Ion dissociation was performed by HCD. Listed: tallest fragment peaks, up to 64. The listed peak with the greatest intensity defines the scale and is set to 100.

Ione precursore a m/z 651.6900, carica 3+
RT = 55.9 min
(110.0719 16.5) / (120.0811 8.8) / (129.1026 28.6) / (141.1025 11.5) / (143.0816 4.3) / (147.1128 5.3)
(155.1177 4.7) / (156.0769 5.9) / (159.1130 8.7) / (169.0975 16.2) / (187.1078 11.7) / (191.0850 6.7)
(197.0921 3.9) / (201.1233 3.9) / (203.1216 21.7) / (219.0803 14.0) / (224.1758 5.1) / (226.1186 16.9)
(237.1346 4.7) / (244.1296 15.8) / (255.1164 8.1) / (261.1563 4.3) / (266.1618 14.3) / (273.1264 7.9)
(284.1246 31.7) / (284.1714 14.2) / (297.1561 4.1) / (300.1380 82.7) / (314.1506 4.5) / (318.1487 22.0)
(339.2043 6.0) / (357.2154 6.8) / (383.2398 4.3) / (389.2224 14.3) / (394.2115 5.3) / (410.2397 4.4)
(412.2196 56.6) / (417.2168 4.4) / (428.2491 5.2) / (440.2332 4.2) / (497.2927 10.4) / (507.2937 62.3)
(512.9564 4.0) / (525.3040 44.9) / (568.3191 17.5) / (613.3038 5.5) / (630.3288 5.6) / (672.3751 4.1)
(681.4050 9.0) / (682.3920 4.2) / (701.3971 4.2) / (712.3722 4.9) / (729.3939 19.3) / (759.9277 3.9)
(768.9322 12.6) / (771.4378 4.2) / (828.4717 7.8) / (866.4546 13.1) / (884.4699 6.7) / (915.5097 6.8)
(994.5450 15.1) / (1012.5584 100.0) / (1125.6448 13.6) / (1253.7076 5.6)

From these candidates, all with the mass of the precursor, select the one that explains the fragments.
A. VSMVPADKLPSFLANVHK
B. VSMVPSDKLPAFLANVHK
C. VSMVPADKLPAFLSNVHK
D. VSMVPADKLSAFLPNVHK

The answer is A. Count the b and y ions that match: 13 for A, 11 for B, 11 for C and 10 for D.

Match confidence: 99%
Assigned peaks: H immonium 110.07, F immonium 120.08, y1-H2O 129.10, y1 147.11, a2 159.11, b2-H2O 169.10, b2 187.11, internal SM-CO 191.09, internal SM 219.08, internal VH 237.13, internal DK 244.13, y2-H2O 266.16, internal PAD 284.12, y2 284.17, b3-H2O 300.14, b3 318.15, internal DKL 357.22, y3 383.24, a4 389.22, internal PADK 412.22, b4 417.22, internal ADKL 428.25, internal PADKL 525.30, y5 568.32, internal PSFLAN 630.33, y6 681.41, y14-H2O²⁺ 759.93, y14²⁺ 768.93, y7 828.47, y8 915.51, y9-H2O 994.55, y9 1012.56, y10 1125.64